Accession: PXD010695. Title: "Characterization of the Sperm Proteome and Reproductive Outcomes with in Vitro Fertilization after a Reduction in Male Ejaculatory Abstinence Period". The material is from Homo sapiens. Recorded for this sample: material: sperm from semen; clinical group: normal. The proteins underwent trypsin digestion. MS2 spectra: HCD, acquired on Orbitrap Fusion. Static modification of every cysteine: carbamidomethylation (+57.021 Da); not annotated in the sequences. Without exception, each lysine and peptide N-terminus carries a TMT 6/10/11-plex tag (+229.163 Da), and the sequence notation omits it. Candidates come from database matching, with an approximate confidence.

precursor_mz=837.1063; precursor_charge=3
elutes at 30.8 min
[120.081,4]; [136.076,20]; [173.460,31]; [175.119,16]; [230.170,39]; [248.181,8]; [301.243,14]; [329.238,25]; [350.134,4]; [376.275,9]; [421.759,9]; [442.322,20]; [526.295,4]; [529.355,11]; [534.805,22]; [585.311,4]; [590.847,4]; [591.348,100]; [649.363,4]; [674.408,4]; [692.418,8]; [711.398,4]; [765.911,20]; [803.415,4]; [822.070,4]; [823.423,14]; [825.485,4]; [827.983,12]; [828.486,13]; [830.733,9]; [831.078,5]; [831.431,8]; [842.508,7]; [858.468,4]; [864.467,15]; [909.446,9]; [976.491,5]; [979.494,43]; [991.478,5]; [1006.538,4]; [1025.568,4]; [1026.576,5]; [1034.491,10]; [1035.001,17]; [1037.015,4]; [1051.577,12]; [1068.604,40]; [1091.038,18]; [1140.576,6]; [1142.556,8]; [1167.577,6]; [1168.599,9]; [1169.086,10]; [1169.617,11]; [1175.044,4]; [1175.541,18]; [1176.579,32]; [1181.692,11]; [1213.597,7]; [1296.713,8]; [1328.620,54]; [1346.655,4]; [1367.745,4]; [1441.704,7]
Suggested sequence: VISYGDDYADLPEYFKR [99%]
Elemental formula: C111[13C]8H175N23[15N]2O34; Theoretical neutral mass: 2508.2942 Da; Precursor error: +1.1 ppm; Observed mass: 2508.297 Da
Peaks accounted for: 175.119 -> y1, 842.508 -> y4, 421.759 -> y4(2+), 1068.604 -> y6, 534.805 -> y6(2+), 1181.692 -> y7, 591.348 -> y7(2+), 1296.713 -> y8, 1367.745 -> y9, 765.911 -> y10(2+), 823.423 -> y11(2+), 909.446 -> y13(2+), 1034.491 -> y15(2+), 1091.038 -> y16(2+), 329.238 -> b1, 442.322 -> b2, 529.355 -> b3, 692.418 -> b4, 864.467 -> b6, 979.494 -> b7, 1142.556 -> b8, 1213.597 -> b9, 1328.620 -> b10, 1441.704 -> b11, 825.485 -> y4-NH3, 1051.577 -> y6-NH3, 526.295 -> y6-NH3(2+), 674.408 -> b4-H2O, 301.243 -> a1, 831.431 -> p-NH3(3+), 350.134 -> internal-DYA, 120.081 -> immonium F, 136.076 -> immonium Y, 230.170 -> whole tag, 1035.001 -> y15(2+) isotope